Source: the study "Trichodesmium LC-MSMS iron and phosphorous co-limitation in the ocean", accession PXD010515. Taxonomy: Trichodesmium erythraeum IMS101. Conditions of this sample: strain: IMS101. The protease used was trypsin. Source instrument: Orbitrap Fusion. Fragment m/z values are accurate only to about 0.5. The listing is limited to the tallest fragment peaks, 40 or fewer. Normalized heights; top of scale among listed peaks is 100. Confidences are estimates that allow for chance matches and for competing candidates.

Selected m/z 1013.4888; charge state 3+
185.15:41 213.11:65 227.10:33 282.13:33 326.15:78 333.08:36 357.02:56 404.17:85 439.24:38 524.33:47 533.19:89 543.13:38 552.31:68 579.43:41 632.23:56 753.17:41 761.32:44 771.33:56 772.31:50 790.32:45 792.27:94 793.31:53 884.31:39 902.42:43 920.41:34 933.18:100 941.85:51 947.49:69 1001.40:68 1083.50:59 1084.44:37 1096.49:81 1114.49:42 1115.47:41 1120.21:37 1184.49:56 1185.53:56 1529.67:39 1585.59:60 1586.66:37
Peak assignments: y3 +GEK (333.08), y4 +A (404.17), y5 +E (533.19), y6 +V (632.23), y7 +C[+57.0215] (792.27), y8 +Q (920.41), y9 +Y (1083.50), y10 +T (1184.49), y15 (1585.59), b2 +VL (213.11), b10 (1001.40), b11 +I (1114.49), b3-H2O (282.13), b8-H2O (771.33), b11-H2O (1096.49), a2 (185.15), y9+i (1084.44), y15+i (1586.66)
Match: VLSDSEGTPDIILIGTGGETYQC[+57.0215]VEAGEK
Estimated confidence: 90%
Formula: C129H208N32O50S
Calculated monoisotopic mass: 3037.4438 Da
Precursor mass error: +0.3 ppm
Bonds covered: 12 of 28
Observed mass: 3037.445 Da
Order not fixed by the main ion series: V1-L2, S3-D10, G15-E19, G27-K29